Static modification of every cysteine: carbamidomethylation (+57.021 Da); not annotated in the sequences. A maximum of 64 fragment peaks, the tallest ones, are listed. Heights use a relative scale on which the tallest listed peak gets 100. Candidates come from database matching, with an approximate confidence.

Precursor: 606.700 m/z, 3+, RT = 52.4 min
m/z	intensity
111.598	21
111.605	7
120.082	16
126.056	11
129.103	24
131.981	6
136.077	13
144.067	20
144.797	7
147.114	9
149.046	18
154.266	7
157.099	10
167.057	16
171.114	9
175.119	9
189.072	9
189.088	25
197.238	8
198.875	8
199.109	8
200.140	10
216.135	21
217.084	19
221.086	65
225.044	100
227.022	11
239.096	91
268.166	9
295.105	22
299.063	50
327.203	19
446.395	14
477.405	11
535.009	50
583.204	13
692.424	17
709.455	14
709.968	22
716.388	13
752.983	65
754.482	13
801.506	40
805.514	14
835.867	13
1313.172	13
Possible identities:
* DTPSGISKVKILFTLAK (0.90)
Modifications: none; Molecular formula: C84H144N20O24; Calculated monoisotopic mass: 1817.0662 Da; Share of listed intensity explained: 26%; Bond coverage: 6 of 16; Source protein: Intraflagellar transport protein 122 homolog (IFT122, Q9HBG6); Measured neutral mass: 1817.078 Da; Stretches of unproven order: D1-T2, G5-K10, L12-A16
Peak annotations: 120.082 = immonium F, 129.103 = y1-H2O, 147.114 = y1, 189.088 = a2, 200.140 = y2-H2O, 217.084 = b2, 692.424 = y6, 709.455 = y13++, 752.983 = y14++, 801.506 = y15++, 805.514 = y7

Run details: This one is from Homo sapiens. Proteins were cut into peptides with trypsin. Fragment ions were generated by HCD.